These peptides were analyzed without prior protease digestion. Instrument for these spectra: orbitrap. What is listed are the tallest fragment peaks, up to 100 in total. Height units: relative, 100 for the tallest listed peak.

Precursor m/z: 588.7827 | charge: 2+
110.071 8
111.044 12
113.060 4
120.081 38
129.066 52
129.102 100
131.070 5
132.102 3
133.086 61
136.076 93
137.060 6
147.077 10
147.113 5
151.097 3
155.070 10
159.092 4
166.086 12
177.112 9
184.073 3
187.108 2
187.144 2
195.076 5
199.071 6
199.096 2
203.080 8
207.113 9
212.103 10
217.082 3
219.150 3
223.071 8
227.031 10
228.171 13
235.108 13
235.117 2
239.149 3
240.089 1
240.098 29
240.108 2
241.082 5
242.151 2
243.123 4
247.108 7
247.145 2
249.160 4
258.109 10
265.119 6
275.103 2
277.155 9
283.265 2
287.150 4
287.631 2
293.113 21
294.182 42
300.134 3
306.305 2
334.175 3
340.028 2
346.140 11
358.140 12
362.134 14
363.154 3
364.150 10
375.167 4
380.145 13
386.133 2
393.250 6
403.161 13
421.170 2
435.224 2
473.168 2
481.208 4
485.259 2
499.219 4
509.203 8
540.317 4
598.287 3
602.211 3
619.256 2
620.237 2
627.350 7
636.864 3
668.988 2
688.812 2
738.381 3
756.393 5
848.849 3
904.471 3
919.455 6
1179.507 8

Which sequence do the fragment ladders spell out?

Taking the precursor at m/z 588.7827 with its charge of 2+, we get a neutral mass of 1175.551 Da.

y series, reading in from the C-terminus, initial value water plus a proton (19.018):
y1 166.086: +147.068 = F
y2 294.182: +128.096 = K
y3 393.250: +99.068 = V
y4 540.317: +147.067 = F
y5 627.350: +87.033 = S
y6 756.393: +129.043 = E
y7 919.455: +163.062 = Y
MH+ exceeds the last y ion by 257.10, corresponding to a gap (could be A + W, or E + Q, in either order)

b ladder, read from the N-terminal end, beginning with a proton (1.007):
b2 258.109: +257.102 = a gap (could be A + W, or E + Q, in either order)
b3 421.170: +163.061 = Y

Result: [257.102]YESFVKF, incomplete where a mass is shown.

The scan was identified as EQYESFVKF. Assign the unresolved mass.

EQ accounts for the 257.102 gap (calc. 257.101).
Total: 1175.550 Da calculated, 1175.551 Da from the precursor.

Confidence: 0.99
Fragment matches:
mz,ion
120.08,imm. F
136.08,imm. Y
166.09,y(1)
240.10,b(2)-H2O
241.08,b(2)-NH3
258.11,b(2)
277.16,y(2)-NH3
294.18,y(2)
334.18,int. SFV
346.14,int. ESF-H2O
362.13,int. YES-H2O
364.15,int. ESF
380.15,int. YES
393.25,y(3)
403.16,b(3)-H2O
421.17,b(3)
540.32,y(4)
627.35,y(5)
738.38,y(6)-H2O
756.39,y(6)
919.46,y(7)